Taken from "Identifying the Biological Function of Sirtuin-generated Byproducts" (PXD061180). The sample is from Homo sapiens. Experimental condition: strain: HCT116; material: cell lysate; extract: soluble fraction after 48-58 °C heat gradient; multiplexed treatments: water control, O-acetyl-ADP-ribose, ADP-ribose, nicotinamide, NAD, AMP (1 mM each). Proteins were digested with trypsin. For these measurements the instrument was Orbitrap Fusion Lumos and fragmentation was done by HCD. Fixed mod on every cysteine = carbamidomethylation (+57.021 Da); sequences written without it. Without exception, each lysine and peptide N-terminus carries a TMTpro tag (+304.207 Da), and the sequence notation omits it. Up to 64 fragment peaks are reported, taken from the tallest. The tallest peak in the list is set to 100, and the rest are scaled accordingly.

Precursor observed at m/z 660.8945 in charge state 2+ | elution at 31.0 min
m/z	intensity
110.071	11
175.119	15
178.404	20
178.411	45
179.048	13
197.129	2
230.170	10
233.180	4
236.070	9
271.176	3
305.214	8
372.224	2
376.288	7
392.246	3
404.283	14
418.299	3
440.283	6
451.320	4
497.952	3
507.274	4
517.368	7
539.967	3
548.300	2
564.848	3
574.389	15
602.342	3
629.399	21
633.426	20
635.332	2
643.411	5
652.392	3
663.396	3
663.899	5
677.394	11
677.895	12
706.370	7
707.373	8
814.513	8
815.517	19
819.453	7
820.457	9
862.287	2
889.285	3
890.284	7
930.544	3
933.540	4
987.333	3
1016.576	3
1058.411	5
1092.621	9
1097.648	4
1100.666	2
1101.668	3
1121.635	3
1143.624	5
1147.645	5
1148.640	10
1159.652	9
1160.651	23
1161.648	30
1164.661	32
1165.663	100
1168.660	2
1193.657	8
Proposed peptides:
1) SDQAIITLR [75%]
2) another sequence or form [25%]
Precursor neutral mass: 1319.774 Da
Peak identities:
175.119,y1
305.214,intact tag
814.513,y7
706.370,b4
819.453,b5
507.274,b2
392.246,b1
271.176,y2-NH3
372.224,y3-NH3
635.332,b3